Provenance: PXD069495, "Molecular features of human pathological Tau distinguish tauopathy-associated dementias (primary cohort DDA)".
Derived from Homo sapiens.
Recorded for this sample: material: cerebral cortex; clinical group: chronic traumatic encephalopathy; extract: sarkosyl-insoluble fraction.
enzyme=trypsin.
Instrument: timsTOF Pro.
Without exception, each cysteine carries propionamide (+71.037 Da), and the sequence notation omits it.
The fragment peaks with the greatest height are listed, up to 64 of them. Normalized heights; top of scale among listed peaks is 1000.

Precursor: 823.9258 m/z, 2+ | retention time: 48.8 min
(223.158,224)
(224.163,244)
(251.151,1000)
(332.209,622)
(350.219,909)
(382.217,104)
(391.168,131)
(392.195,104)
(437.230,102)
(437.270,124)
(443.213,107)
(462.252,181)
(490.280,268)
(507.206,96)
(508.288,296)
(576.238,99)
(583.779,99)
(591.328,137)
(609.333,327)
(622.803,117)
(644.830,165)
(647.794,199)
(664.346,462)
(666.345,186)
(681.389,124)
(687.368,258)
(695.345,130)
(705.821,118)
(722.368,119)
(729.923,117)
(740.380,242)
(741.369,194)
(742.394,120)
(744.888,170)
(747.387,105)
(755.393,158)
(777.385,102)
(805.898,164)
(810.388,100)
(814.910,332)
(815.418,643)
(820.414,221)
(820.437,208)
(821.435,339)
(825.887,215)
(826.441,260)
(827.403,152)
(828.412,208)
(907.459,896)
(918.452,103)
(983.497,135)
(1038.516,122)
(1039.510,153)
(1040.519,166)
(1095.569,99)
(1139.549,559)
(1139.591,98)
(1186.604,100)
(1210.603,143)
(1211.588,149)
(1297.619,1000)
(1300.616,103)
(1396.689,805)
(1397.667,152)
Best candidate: HLVSATMSGVTTCLR
ID confidence: 0.99
Next best: n/a
Formula: C68H119N21O22S2
Backbone bonds with an ion: 10 of 14
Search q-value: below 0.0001
Specificity: one end was not made by the enzyme
Peaks accounted for:
223.16 → a2+
251.15 → b2+
332.21 → b3-H2O+
350.22 → b3+
391.17 → int. SATM
462.25 → y3+
490.28 → b5-H2O+
508.29 → b5+
591.33 → b6-H2O+
609.33 → b6+
664.35 → y5+
722.37 → b7-H2O+
740.38 → b7+
755.39 → y14++
814.91 → precursor-H2O++
815.42 → precursor-NH3++
820.44 → y7+
827.40 → b8+
907.46 → y8+
983.50 → b10+
1038.52 → y9+
1039.51 → y9+ iso1
1040.52 → y9+ iso2
1139.55 → y10+
1210.60 → y11+
1297.62 → y12+
1396.69 → y13+